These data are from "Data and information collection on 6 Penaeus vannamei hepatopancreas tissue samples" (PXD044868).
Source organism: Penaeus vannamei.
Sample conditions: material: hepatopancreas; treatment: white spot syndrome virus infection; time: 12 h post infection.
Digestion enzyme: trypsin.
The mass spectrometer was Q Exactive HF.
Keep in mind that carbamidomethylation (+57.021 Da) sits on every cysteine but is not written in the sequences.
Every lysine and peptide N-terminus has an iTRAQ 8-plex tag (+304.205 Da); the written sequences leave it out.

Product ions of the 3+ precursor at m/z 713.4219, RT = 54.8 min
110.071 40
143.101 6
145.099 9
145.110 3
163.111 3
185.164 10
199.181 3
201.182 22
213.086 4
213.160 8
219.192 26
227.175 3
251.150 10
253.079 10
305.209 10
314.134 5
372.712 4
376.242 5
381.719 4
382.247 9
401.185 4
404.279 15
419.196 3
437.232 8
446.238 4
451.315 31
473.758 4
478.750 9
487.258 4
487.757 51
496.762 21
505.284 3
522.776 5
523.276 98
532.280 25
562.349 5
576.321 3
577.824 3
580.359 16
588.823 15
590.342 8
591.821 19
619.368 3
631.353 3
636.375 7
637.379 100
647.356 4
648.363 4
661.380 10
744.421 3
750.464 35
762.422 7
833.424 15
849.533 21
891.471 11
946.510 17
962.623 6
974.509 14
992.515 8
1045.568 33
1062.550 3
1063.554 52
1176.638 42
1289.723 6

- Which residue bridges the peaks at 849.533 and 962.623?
  The interval measures 113.090 and matches leucine or isoleucine (L/I), residue mass 113.084.

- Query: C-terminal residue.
  The residue is lysine (K).

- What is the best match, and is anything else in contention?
  VGEATETALIVLGEK
Estimated confidence: 0.99

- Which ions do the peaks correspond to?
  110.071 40 unassigned
143.101 6 unassigned
145.099 9 unassigned
145.110 3 unassigned
163.111 3 unassigned
185.164 10 internal IV-CO
199.181 3 internal LI-CO
201.182 22 unassigned
213.086 4 unassigned
213.160 8 internal IV
219.192 26 unassigned
227.175 3 internal LI
251.150 10 unassigned
253.079 10 unassigned
305.209 10 intact tag
314.134 5 unassigned
372.712 4 unassigned
376.242 5 unassigned
381.719 4 unassigned
382.247 9 unassigned
401.185 4 unassigned
404.279 15 b1
419.196 3 unassigned
437.232 8 unassigned
446.238 4 unassigned
451.315 31 y1
473.758 4 unassigned
478.750 9 unassigned
487.258 4 unassigned
487.757 51 unassigned
496.762 21 unassigned
505.284 3 unassigned
522.776 5 unassigned
523.276 98 unassigned
532.280 25 unassigned
562.349 5 a3
576.321 3 unassigned
577.824 3 unassigned
580.359 16 y2
588.823 15 unassigned
590.342 8 b3
591.821 19 unassigned
619.368 3 y3-H2O
631.353 3 unassigned
636.375 7 unassigned
637.379 100 y3
647.356 4 unassigned
648.363 4 unassigned
661.380 10 b4
744.421 3 b5-H2O
750.464 35 y4
762.422 7 b5
833.424 15 unassigned
849.533 21 y5
891.471 11 b6
946.510 17 unassigned
962.623 6 y6
974.509 14 b7-H2O
992.515 8 b7
1045.568 33 unassigned
1062.550 3 unassigned
1063.554 52 b8
1176.638 42 b9
1289.723 6 b10